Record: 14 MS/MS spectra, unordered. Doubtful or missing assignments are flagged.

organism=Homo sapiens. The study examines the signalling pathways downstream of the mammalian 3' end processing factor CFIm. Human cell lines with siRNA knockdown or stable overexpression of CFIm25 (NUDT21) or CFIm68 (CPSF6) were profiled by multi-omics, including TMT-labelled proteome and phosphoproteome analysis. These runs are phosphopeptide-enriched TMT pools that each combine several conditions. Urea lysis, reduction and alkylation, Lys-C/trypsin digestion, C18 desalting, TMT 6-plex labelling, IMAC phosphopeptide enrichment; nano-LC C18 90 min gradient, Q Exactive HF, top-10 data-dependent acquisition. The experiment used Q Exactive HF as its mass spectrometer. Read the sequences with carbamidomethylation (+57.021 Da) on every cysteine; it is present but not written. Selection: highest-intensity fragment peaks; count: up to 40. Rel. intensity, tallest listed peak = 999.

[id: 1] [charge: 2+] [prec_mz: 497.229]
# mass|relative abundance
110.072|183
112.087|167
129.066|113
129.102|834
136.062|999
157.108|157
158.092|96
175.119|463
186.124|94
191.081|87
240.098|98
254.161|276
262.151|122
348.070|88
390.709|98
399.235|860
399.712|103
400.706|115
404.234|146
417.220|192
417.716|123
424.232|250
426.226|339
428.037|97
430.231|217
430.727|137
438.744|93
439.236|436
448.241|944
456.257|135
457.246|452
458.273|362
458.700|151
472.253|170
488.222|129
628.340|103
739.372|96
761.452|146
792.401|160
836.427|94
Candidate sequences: unknown

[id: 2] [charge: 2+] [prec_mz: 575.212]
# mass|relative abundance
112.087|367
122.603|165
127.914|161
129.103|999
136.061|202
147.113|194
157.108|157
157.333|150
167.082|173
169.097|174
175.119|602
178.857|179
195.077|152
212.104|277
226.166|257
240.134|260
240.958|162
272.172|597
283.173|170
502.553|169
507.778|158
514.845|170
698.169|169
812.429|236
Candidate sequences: not identified

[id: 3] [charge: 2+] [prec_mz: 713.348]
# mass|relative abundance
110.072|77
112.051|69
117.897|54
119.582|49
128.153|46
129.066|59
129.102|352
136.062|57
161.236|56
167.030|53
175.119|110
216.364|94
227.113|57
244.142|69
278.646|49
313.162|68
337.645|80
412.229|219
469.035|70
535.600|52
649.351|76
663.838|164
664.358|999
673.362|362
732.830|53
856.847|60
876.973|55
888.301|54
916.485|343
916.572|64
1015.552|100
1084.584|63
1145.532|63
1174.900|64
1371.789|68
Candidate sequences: no peptide assigned

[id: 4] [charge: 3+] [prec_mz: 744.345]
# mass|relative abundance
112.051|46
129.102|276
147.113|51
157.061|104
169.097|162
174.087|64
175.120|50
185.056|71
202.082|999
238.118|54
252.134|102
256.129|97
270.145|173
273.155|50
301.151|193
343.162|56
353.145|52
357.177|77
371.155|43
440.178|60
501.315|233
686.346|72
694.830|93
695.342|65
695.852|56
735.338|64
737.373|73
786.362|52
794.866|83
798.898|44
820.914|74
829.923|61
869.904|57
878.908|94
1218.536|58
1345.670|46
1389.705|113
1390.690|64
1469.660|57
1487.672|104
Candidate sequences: no confident match

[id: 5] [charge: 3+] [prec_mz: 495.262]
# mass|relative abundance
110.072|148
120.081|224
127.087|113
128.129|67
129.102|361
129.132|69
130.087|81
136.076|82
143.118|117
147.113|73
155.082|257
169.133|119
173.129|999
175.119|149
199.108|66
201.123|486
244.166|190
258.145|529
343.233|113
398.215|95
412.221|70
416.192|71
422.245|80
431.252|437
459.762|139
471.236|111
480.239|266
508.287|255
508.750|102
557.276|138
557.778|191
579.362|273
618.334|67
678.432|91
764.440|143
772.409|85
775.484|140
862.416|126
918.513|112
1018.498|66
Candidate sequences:
- SLGLPGPPTPRS[Phospho]PK 0.65
- SLGLPGPPT[Phospho]PRSPK 0.35
Positional isomers that this scan does not fully resolve.
Annotated peaks, taking the likeliest candidate:
127.087: internal PG-CO
129.102: y1-H2O+
130.087: y1-NH3+
147.113: y1+
155.082: internal PG
173.129: a2+
199.108: internal PT
201.123: b2+
244.166: y2+
258.145: b3+
431.252: y8-H3PO4++
459.762: y9-H3PO4++
471.236: y8-H2O++
480.239: y8++
508.287: y10-H3PO4++
508.750: y9++
557.276: y10++
557.778: y10++ isotope
764.440: y7-H3PO4+
862.416: y7+
918.513: y9-H3PO4+

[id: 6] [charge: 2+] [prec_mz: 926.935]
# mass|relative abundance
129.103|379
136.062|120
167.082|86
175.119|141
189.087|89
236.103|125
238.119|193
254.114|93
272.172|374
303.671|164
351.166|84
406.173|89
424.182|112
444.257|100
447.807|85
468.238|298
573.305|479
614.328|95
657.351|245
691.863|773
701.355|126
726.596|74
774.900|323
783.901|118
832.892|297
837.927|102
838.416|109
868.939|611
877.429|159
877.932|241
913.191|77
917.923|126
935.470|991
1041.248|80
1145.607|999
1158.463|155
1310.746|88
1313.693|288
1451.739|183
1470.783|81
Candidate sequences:
- TSPSS[Phospho]PAPLPHQEATPR 0.95
Mods: phosphorylation on S5
Chemical formula: C76H122N23O29P
Bond coverage: 10 of 16
Annotated peaks:
175.119: y1+
189.087: b2+
272.172: y2+
444.257: y4+
468.238: y8++
573.305: y5+
657.351: y12++
701.355: y6+
783.901: y15-H3PO4++
832.892: y15++
838.416: y7+
917.923: precursor-H2O++
935.470: y8+
1145.607: y10+
1313.693: y12+

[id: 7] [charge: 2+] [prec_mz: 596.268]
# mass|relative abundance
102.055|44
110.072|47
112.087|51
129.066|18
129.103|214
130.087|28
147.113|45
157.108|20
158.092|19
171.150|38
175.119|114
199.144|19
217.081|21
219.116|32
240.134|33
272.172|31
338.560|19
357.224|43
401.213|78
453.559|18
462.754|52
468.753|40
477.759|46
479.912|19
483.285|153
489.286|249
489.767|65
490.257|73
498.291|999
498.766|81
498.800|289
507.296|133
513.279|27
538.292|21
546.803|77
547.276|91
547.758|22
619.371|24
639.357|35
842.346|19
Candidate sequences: unknown

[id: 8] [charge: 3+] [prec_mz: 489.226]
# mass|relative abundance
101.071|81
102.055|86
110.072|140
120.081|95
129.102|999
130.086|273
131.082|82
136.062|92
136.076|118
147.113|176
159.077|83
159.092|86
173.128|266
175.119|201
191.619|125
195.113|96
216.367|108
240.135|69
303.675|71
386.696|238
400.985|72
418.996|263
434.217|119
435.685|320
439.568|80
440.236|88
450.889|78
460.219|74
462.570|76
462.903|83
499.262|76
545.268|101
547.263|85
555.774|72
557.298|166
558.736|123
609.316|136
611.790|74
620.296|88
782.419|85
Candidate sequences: unassigned

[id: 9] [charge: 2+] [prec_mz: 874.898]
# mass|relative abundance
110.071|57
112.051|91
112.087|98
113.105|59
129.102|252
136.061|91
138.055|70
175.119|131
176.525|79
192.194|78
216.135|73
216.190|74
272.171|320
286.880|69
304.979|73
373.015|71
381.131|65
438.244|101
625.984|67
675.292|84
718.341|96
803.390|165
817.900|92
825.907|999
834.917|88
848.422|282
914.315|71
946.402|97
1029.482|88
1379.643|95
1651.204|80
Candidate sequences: no reliable match

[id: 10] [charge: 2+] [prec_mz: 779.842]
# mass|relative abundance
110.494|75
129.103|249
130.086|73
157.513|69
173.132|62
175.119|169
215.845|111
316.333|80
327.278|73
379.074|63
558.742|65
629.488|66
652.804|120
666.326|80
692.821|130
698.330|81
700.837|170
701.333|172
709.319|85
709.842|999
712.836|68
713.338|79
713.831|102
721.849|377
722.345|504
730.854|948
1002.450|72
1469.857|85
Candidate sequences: no confident match

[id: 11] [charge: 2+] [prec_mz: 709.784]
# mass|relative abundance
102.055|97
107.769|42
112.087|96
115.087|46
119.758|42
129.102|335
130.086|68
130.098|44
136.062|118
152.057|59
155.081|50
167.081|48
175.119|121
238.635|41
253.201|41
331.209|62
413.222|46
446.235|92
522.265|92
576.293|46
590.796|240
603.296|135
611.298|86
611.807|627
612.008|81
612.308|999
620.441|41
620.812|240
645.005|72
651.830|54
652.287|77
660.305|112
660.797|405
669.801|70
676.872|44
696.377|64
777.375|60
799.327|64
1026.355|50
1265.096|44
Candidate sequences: unidentified

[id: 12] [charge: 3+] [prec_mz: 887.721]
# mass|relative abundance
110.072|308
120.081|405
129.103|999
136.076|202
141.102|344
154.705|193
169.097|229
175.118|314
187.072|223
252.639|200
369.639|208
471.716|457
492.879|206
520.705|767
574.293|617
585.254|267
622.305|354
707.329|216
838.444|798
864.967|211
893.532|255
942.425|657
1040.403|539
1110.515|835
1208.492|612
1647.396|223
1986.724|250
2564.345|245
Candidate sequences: unknown

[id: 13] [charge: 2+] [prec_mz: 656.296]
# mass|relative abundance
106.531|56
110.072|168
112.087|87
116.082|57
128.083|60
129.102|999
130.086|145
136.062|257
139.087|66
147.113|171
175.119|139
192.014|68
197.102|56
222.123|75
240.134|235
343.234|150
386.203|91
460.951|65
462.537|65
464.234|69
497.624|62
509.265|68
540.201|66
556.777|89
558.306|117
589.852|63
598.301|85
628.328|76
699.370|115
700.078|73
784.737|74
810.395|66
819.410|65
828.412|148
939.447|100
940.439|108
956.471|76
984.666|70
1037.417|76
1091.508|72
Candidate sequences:
- EKQEASES[Phospho]PVK 0.80
- EKQEAS[Phospho]ESPVK 0.20
Positional isomers that this scan does not fully resolve.
Annotated peaks, taking the likeliest candidate:
129.102: y1-H2O+
130.086: y1-NH3+
147.113: y1+
240.134: b2-H2O+
343.234: y3+
386.203: b3+
628.328: y6-H3PO4+
699.370: y7-H3PO4+
828.412: y8-H3PO4+
956.471: y9-H3PO4+
1037.417: y9-NH3+

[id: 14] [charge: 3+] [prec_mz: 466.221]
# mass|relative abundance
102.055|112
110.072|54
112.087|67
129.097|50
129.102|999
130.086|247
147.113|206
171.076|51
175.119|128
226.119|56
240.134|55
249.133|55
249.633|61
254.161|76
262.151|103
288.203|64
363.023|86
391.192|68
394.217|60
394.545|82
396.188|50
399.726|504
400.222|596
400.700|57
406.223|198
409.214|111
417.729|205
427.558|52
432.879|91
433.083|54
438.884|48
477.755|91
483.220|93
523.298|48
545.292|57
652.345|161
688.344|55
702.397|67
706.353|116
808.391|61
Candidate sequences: unassigned